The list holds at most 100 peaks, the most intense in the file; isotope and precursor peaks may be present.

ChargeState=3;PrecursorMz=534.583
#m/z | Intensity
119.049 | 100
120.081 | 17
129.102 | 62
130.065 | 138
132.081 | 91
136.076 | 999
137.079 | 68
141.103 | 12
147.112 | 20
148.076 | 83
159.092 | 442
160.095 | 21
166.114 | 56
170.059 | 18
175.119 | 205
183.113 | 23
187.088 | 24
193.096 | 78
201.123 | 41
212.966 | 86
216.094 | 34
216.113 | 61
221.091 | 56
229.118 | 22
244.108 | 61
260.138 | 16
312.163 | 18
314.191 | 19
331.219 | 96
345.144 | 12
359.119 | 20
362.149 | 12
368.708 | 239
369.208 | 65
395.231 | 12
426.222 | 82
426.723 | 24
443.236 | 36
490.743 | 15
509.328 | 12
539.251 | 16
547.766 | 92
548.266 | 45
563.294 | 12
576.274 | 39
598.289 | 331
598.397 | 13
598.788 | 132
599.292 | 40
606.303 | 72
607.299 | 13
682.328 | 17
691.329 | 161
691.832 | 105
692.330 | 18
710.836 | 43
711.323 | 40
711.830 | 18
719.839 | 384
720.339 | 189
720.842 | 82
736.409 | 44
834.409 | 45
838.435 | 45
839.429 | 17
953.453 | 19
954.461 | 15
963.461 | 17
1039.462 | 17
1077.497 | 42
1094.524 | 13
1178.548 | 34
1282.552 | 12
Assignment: YGWTNEDIYERR - near certain
Modifications: none | Monoisotopic mass: 1600.7270 Da | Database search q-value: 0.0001 | From protein: C-type lectin domain-containing protein (DPMN_099167, A0A9D4R663) | Position in protein: 178-189 | Observed mass: 1600.727 Da | Stretches of unproven order: Y9-E10
Ion assignments:
* 175.119 = y(1)
* 331.219 = y(2)
* 166.114 = y(2)^2+
* 312.163 = y(4)^2+
* 736.409 = y(5)
* 368.708 = y(5)^2+
* 426.222 = y(6)^2+
* 490.743 = y(7)^2+
* 1094.524 = y(8)
* 547.766 = y(8)^2+
* 598.289 = y(9)^2+
* 691.329 = y(10)^2+
* 719.839 = y(11)^2+
* 221.091 = b(2)
* 314.191 = y(2)-17
* 443.236 = y(3)-17
* 606.303 = y(4)-17
* 834.409 = y(6)-17
* 963.461 = y(7)-17
* 1077.497 = y(8)-17
* 539.251 = y(8)-17^2+
* 1178.548 = y(9)-17
* 682.328 = y(10)-18^2+
* 710.836 = y(11)-18^2+
* 711.323 = y(11)-17^2+
* 193.096 = a(2)
* 201.123 = int DI-28
* 216.113 = int GW-28
* 229.118 = int DI
* 244.108 = int GW
* 359.119 = int NED
* 136.076 = Imm-Y
* 159.092 = Imm-W
* 137.079 = Imm-Y isotope
* 160.095 = Imm-W isotope
* 369.208 = y(5)^2+ isotope
* 426.723 = y(6)^2+ isotope
* 548.266 = y(8)^2+ isotope
* 598.788 = y(9)^2+ isotope
* 599.292 = y(9)^2+ 2nd isotope
* 691.832 = y(10)^2+ isotope
* 692.330 = y(10)^2+ 2nd isotope
* 711.830 = y(11)-17^2+ isotope
* 720.339 = y(11)^2+ isotope
* 720.842 = y(11)^2+ 2nd isotope

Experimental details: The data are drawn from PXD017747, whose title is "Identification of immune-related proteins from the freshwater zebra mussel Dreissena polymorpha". Organism(s): Dreissena polymorpha. Digestion enzyme: trypsin. What were the spectra measured on? Q Exactive HF.